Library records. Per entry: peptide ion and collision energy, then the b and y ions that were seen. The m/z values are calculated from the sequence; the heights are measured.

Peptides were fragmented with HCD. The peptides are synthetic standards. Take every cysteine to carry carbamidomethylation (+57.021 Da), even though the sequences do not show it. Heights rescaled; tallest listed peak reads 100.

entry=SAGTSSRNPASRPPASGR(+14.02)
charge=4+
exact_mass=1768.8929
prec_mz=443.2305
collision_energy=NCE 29
peak_mz|relative abundance|ion
159.076|7|b2
299.669|1|y6^2+
337.189|1|y10^3+
421.236|2|y8^2+
456.248|3|y13^3+
456.754|1|y9^2+
485.259|10|y14^3+
505.281|3|y10^2+
518.941|8|y15^3+
537.948|100|y16^3+
561.628|15|y17^3+
562.302|4|y11^2+
598.331|4|y6

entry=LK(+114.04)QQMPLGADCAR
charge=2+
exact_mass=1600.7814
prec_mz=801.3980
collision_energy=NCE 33
peak_mz|relative abundance|ion
175.119|4|y1
356.229|10|b2
406.187|14|y3
484.288|12|b3
521.214|5|y4
592.251|3|y5
612.346|4|b4
649.272|14|y6
743.387|8|b5
744.856|3|y12^2+
762.356|4|y7
859.409|100|y8
990.450|30|y9
1118.508|25|y10
1246.567|43|y11

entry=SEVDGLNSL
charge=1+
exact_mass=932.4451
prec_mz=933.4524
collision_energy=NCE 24
peak_mz|relative abundance|ion
217.082|6|b2
316.150|10|b3
333.177|12|y3
431.177|9|b4
446.261|7|y4
488.199|16|b5
503.282|18|y5
601.283|100|b6
618.309|32|y6
715.326|52|b7
717.378|27|y7
802.358|65|b8

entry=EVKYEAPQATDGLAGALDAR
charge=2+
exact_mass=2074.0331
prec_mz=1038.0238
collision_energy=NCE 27
peak_mz|relative abundance|ion
175.119|8|y1
229.118|2|b2
246.156|45|y2
357.213|9|b3
361.183|6|y3
474.267|6|y4
520.277|18|b4
545.304|2|y5
602.326|10|y6
649.319|24|b5
673.363|12|y7
678.349|6|y14^2+
713.868|3|y15^2+
720.356|42|b6
786.447|2|y8
817.409|2|b7
843.468|36|y9
915.449|2|b18^2+
923.968|28|y18^2+
945.468|5|b8
958.495|8|y10
973.503|6|y19^2+
1016.505|7|b9
1059.543|13|y11
1117.552|3|b10
1130.580|10|y12
1232.579|14|b11
1258.639|4|y13
1355.691|100|y14
1402.685|3|b13
1426.729|36|y15
1473.722|2|b14
1555.771|17|y16
1718.834|14|y17
1829.892|8|b18

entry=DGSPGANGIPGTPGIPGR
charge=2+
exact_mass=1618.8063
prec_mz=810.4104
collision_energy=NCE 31
peak_mz|relative abundance|ion
175.119|3|y1
329.193|20|y3
485.199|2|b6
596.352|17|y6
656.263|3|b8
680.870|7|y15^2+
754.421|2|y8
769.348|3|b9
851.473|100|y9
964.557|3|y10
1021.579|8|y11
1135.622|7|y12
1206.659|1|y13
1263.680|2|y14
1360.733|2|y15

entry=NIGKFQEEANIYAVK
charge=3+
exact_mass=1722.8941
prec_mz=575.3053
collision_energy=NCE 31
peak_mz|relative abundance|ion
147.113|36|y1
228.134|11|b2
246.181|26|y2
317.218|32|y3
409.214|8|b7^2+
413.251|24|b4
473.735|13|b8^2+
480.282|73|y4
560.319|16|b5
593.366|38|y5
688.378|25|b6
707.409|62|y6
748.891|16|y13^2+
778.446|100|y7
805.433|15|y14^2+
817.420|22|b7
907.488|46|y8
1017.500|9|b9
1036.531|34|y9
1164.589|7|y10
1311.658|10|y11

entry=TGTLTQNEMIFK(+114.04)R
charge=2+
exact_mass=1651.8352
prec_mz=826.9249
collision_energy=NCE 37
peak_mz|relative abundance|ion
159.076|29|b2
175.119|100|y1
260.124|54|b3
417.257|20|y2
564.325|54|y3
677.409|28|y4
808.450|53|y5
937.492|41|y6
1051.535|69|y7
1179.594|47|y8
1280.642|64|y9
1393.726|9|y10